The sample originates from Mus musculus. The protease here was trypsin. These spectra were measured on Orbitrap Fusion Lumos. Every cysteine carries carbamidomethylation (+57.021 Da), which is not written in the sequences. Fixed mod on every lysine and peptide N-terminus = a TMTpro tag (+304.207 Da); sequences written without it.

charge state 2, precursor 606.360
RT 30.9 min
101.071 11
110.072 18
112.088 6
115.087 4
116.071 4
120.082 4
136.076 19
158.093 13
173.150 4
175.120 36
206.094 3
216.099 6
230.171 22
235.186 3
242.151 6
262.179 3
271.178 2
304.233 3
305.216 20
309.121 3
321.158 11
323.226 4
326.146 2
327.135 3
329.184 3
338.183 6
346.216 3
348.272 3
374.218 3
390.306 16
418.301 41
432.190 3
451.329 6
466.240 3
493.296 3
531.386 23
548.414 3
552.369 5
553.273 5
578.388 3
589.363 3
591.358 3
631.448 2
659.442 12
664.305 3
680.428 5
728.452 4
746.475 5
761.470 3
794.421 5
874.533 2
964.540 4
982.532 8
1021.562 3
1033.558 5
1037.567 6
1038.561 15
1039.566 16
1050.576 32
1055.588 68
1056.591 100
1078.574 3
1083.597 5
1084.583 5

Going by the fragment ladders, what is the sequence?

With a charge of 2+, the precursor at m/z 606.360 amounts to 1210.705 Da as a neutral molecule.

y series, C-terminal end first, starting from the mass of water plus a proton (19.018):
y1 175.120: +156.102 = R
y2 338.183: +163.063 = Y
y3 466.240: +128.057 = Q
y4 553.273: +87.033 = S
y6 794.421: +241.148 = a gap consistent with L/I + Q
Final y -> MH+: 417.29 = L/I with the terminal +304.21

Starting from a proton (1.007), the b series reads from the N-terminus:
b1 418.301: +417.294 = L/I with the terminal +304.21
b2 531.386: +113.085 = L/I
b3 659.442: +128.056 = Q
b4 746.475: +87.033 = S
b5 874.533: +128.058 = Q
The last b ion falls 319.17 short of MH+ minus water, which corresponds to a gap consistent with R + Y

Peptide matched to the spectrum: LLQSQYR, computed mass 1210.699 Da. Telling L from I takes more than these masses.

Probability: 98%
Fragment ions: 101.071 -> imm Q, 112.088 -> imm R-NH3, 136.076 -> imm Y, 158.093 -> y1-NH3, 175.120 -> y1, 305.216 -> intact tag, 321.158 -> y2-NH3, 329.184 -> int. LQS, 338.183 -> y2, 390.306 -> a1, 418.301 -> b1, 466.240 -> y3, 531.386 -> b2, 553.273 -> y4, 631.448 -> a3, 659.442 -> b3, 664.305 -> y5-NH3, 746.475 -> b4, 794.421 -> y6, 874.533 -> b5